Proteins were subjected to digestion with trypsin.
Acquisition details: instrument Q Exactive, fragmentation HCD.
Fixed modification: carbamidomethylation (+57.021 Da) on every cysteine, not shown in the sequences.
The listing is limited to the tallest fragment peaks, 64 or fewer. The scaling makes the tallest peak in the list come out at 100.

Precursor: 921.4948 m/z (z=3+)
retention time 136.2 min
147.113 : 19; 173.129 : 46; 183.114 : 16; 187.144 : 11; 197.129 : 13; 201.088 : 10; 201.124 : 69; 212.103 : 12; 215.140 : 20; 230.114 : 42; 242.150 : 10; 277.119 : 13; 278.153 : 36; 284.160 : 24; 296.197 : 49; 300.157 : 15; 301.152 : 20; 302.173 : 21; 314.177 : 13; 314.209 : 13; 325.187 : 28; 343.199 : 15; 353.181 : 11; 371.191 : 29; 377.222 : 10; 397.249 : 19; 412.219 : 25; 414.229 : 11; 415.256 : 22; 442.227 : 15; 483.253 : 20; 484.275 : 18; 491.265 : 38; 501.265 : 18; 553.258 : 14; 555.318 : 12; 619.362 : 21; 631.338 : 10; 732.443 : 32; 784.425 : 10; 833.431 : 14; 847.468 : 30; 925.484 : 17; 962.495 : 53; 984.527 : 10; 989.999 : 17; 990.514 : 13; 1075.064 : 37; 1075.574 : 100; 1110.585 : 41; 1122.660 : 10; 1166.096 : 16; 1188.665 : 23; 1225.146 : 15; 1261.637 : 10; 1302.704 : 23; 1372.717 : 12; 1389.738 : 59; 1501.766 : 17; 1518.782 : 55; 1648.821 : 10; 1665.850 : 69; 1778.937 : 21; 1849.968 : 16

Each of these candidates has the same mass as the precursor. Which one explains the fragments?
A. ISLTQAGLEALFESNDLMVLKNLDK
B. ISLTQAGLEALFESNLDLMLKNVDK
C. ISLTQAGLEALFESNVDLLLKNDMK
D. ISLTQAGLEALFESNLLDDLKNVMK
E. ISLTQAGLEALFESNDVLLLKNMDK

D; ISLTQAGLEALFESNLLDDLKNVMK. Totals of matched b and y ions: 18 for A, 21 for B, 19 for C, 26 for D and 18 for E.

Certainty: almost certain, 99%
Peak assignments: 147.113 -> y1, 278.153 -> y2, 377.222 -> y3, 491.265 -> y4, 619.362 -> y5, 732.443 -> y6, 847.468 -> y7, 962.495 -> y8, 1075.574 -> y9, 1188.665 -> y10, 1302.704 -> y11, 1389.738 -> y12, 1518.782 -> y13, 1665.850 -> y14, 833.431 -> y14 2+, 1778.937 -> y15, 1849.968 -> y16, 925.484 -> y16 2+, 989.999 -> y17 2+, 1075.064 -> y19 2+, 1110.585 -> y20 2+, 1225.146 -> y22 2+, 201.124 -> b2, 314.209 -> b3, 415.256 -> b4, 984.527 -> b10, 1372.717 -> y12-NH3, 1501.766 -> y13-NH3, 1648.821 -> y14-NH3, 1166.096 -> y21-NH3 2+, 183.114 -> b2-H2O, 296.197 -> b3-H2O, 397.249 -> b4-H2O, 173.129 -> a2, 187.144 -> int. LT-CO, 197.129 -> int. LT-H2O, 201.088 -> int. EA, 212.103 -> int. TQ-H2O, 215.140 -> int. LT, 230.114 -> int. TQ, 242.150 -> int. AGL, 277.119 -> int. FE, 284.160 -> int. SLT-H2O, 300.157 -> int. GLE, 301.152 -> int. TQA, 302.173 -> int. SLT, 325.187 -> int. LTQ-H2O, 343.199 -> int. LTQ, 371.191 -> int. AGLE